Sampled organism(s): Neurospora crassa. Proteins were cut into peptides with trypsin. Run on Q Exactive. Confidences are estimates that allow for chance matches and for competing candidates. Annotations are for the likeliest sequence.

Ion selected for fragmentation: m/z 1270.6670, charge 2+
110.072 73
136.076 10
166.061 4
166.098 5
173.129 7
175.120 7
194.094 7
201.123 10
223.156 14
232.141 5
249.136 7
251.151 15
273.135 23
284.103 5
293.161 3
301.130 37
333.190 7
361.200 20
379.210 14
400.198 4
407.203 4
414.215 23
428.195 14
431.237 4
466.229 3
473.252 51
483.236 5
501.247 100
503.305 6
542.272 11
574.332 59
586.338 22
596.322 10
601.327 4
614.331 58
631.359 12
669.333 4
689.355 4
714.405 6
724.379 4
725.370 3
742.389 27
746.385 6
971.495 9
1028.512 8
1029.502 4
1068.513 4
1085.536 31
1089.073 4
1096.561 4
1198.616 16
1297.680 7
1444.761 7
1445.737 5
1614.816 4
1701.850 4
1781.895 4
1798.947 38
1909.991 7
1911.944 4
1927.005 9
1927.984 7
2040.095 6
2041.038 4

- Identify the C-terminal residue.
  Arginine (R)

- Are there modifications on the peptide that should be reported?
  None.

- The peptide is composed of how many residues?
  The peptide is 25 residues long.

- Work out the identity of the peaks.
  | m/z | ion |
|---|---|
| 110.07 | immonium H |
| 136.08 | immonium Y |
| 173.13 | a2 |
| 175.12 | y1 |
| 201.12 | b2 |
| 223.16 | int. HI-CO |
| 232.14 | y2 |
| 251.15 | int. HI |
| 273.14 | int. YH-CO |
| 301.13 | int. YH |
| 333.19 | y3 |
| 379.21 | int. HIQ |
| 400.20 | int. VYH |
| 414.22 | int. YHI |
| 473.25 | a4 |
| 483.24 | b4-H2O |
| 501.25 | b4 |
| 542.27 | int. YHIQ |
| 574.33 | y6 |
| 586.34 | a5 |
| 596.32 | b5-H2O |
| 614.33 | b5 |
| 689.36 | y7 |
| 724.38 | b6-H2O |
| 725.37 | b6-NH3 |
| 742.39 | b6 |
| 746.39 | y8 |
| 971.50 | y10 |
| 1028.51 | y11 |
| 1068.51 | y12-NH3 |
| 1085.54 | y12 |
| 1089.07 | y22++ |
| 1198.62 | y13 |
| 1297.68 | y14 |
| 1444.76 | y15 |
| 1781.90 | y19-NH3 |
| 1798.95 | y19 |
| 1909.99 | y20-NH3 |
| 1927.01 | y20 |
| 2040.10 | y21 |

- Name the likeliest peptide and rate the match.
  TVYHIQPSGLFVIGGPQGDAGLTGR, probability 99%